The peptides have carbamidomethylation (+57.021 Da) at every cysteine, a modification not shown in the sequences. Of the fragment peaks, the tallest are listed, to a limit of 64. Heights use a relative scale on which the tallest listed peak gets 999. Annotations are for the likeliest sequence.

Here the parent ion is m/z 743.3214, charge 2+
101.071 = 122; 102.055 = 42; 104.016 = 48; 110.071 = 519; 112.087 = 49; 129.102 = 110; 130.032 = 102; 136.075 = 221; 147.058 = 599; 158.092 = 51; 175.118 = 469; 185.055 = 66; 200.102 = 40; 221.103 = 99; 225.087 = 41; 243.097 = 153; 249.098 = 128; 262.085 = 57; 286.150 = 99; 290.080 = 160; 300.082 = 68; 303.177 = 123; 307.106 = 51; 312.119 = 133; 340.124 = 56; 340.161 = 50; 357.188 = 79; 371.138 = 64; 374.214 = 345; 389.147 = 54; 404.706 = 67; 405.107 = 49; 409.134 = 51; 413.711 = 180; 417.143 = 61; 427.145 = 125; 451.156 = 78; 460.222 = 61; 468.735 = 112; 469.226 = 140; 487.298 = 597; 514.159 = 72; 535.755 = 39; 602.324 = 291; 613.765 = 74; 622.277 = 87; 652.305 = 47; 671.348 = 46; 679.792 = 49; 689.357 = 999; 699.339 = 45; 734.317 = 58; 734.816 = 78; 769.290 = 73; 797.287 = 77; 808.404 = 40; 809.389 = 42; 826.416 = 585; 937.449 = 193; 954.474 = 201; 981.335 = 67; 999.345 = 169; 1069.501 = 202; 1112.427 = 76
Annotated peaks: y1+ +R at 175.12 | y2+ +Q at 303.18 | y3+ +A at 374.21 | y4+ +I at 487.30 | y5+ +D at 602.32 | y6+ +S at 689.36 | y7+ +H at 826.42 | y7++ at 413.71 | y8+ +Q at 954.47 | y9+ +D at 1069.50 | b3+ +[Acetyl]-VDC at 417.14 | b6+ +DQH at 797.29 | b8+ +SD at 999.35 | b9+ +I at 1112.43 | y1-NH3+ at 158.09 | y2-NH3+ at 286.15 | y3-NH3+ at 357.19 | y6-H2O+ at 671.35 | y7-H2O+ at 808.40 | y7-NH3+ at 809.39 | y7-H2O++ at 404.71 | y8-NH3+ at 937.45 | y8-H2O++ at 468.74 | y8-NH3++ at 469.23 | b4-H2O+ at 514.16 | b8-H2O+ at 981.34 | a3+ at 389.15 | a6+ at 769.29 | p-H2O++ at 734.32 | int. AQ at 200.10 | int. HSD at 340.12 | Imm-Q at 101.07 | Imm-H at 110.07 | Imm-R-NH3 at 112.09 | p-H2O++ isotope at 734.82
Best hit: [Acetyl]-VDCDQHSDIAQR
ID confidence: confident, 99%
Not ruled out: none
Molecular formula: C58H92N20O24S | Share of listed intensity explained: 69% | Precursor neutral mass: 1484.628 Da | Order not fixed by the main ion series: V1-C3

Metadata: The analysed material came from Homo sapiens. Recorded for this sample: clinical group: histologically normal; time: fetal; material: placenta; extract: SDS-PAGE gel protein fractionation; method: gel fractionation, LTQ Orbitrap Velos; fraction: 13. Digestion protease: trypsin. How were the ions fragmented? By HCD.